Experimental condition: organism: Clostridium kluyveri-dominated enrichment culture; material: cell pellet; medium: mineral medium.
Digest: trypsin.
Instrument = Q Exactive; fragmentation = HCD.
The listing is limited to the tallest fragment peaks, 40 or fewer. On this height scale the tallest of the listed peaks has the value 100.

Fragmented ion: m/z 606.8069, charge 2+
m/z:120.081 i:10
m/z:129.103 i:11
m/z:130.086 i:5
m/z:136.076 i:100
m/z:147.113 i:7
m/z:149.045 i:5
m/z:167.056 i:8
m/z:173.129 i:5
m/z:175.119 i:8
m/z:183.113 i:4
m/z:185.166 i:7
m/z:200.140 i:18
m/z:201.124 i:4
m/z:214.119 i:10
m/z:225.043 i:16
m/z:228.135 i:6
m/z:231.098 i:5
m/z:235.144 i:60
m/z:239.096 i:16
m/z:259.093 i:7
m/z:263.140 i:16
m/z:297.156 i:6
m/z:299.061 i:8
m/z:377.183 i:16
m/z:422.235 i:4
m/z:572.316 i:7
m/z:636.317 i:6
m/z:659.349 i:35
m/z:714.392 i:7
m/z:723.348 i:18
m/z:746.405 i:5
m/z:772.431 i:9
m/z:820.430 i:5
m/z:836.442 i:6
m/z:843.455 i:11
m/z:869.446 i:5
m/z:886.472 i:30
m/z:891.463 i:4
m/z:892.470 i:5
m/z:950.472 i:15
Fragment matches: y1 at 175.12 | y5 at 636.32 | y6 at 723.35 | y7 at 836.44 | y8 at 950.47 | b2 at 263.14 | b3 at 377.18 | b8 at 891.46 | y5-64 at 572.32 | y6-64 at 659.35 | y7-64 at 772.43 | y8-64 at 886.47 | a2 at 235.14 | int(IS-28) at 173.13 | int(IS-18) at 183.11 | int(NI-28) at 200.14 | int(IS) at 201.12 | int(VN) at 214.12 | int(NI) at 228.14 | immonium Y at 136.08
Interpretation: YVNISNVTM(ox)R
Confidence: 0.99
PTMs: oxidation on M9
Molecular formula: C51H85N15O17S
Calculated mass: 1211.5969 Da
Mass error: +2.0 ppm
Intensity explained: 71%
Cleavages seen: 6 of 9
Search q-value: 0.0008
Precursor neutral mass: 1211.599 Da
Order not shown by the fragments: Y1-V2, N6-T8